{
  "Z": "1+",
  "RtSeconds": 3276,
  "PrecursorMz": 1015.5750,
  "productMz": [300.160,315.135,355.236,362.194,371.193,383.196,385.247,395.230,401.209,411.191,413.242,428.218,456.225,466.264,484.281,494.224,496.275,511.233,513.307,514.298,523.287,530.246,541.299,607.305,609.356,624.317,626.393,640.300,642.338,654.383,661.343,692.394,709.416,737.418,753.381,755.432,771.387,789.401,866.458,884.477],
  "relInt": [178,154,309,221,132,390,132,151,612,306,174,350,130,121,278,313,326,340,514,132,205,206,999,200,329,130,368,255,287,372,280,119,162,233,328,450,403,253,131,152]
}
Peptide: LLQEGLTEL, secure
Theoretical neutral mass: 1014.5597 Da | Explained intensity: 60% | Protein: Conserved oligomeric Golgi complex subunit 4 (COG4, Q9H9E3) | Measured neutral mass: 1014.568 Da
Fragment ions: {"362.194": "y3+ +TEL", "661.343": "y6+ +EGL", "789.401": "y7+ +Q", "355.236": "b3+ +LLQ", "484.281": "b4+ +E", "541.299": "b5+ +G", "654.383": "b6+ +L", "755.432": "b7+ +T", "884.477": "b8+ +E", "771.387": "y7-H2O+", "466.264": "b4-H2O+", "523.287": "b5-H2O+", "737.418": "b7-H2O+", "866.458": "b8-H2O+", "513.307": "a5+", "626.393": "a6+", "300.160": "internal EGL", "315.135": "internal QEG", "371.193": "internal LQE", "401.209": "internal EGLT", "428.218": "internal LQEG"}

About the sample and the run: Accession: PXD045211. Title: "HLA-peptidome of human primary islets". organism=Homo sapiens. The sample: material: pancreatic islets; clinical group: non-diabetic donor; treatment: none (untreated); extract: HLA class I-bound peptides (W6/32 immunoprecipitation). Digestion enzyme: none used. The mass spectrometer used for acquisition was timsTOF SCP.